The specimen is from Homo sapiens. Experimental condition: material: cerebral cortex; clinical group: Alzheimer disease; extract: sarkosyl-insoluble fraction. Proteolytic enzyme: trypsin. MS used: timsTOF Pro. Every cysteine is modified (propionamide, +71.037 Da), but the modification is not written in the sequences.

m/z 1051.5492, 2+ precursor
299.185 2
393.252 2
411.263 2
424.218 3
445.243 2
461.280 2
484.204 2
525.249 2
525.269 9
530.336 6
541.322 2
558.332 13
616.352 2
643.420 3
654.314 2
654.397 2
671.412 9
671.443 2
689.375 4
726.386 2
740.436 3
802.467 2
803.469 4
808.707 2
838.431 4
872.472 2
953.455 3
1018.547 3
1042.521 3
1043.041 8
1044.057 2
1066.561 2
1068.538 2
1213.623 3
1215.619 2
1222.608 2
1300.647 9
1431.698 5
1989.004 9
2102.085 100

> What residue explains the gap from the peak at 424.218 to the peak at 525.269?
Subtraction gives 101.051, which matches the residue mass of threonine (T) (101.048).

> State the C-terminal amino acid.
K, lysine.

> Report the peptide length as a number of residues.
The peptide is 19 residues long.

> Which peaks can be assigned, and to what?
424.218 y4, 525.269 y5 +T, 654.314 y6 +E, 838.431 y8 +AL, 953.455 y9 +D, 1066.561 y10 +L, 1213.623 y11 +F, 1300.647 y12 +S, 1431.698 y13 +M, 1989.004 y18, 411.263 b4, 558.332 b5 +F, 671.412 b6 +L, 802.467 b7 +M, 393.252 b4-H2O, 1018.547 b9-H2O, 530.336 a5, 643.420 a6, 1043.041 p-NH3²⁺, 445.243 internal-PTVF, 461.280 internal-TVFL, 689.375 internal-PTVFLM

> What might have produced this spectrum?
{"IPTVFLMSFLDALETGYGK": "99%"}

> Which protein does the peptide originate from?
Dual specificity calcium/calmodulin-dependent 3',5'-cyclic nucleotide phosphodiesterase 1B (PDE1B, Q01064), residues 199 to 217.

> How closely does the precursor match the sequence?
Theoretical m/z = 1051.5476, thus error = +1.6 ppm.

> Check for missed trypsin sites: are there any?
It has none.

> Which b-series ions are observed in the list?
b4, b5, b6 and b7.